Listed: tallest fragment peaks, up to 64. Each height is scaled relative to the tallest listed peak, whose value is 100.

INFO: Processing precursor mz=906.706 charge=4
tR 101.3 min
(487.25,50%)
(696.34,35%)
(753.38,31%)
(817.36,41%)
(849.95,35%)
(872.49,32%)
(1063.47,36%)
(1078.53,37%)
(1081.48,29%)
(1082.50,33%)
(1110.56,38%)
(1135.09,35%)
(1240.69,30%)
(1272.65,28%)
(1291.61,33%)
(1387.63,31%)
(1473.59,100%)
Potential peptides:
1. TPEVDQFYTPLLSSTM[+15.9949]VSDELERPNVVKLGDK (prob. 0.60)
2. other (prob. 0.40)
Precursor neutral mass: 3622.795 Da
Interpreted peaks:
817.36  b7
849.95  y15^2
1063.47  b9-18
1081.48  b9
1110.56  y20^2
1291.61  b11

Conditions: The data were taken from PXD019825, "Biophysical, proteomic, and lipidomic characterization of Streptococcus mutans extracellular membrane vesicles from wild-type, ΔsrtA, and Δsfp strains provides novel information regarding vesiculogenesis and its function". Origin (species): Streptococcus mutans serotype C. Sample details: material: cytoplasmic membrane; medium: Terleckyj defined medium; genotype: sfp deletion. The peptides come from proteins digested with trypsin. Instrument = Q Exactive HF.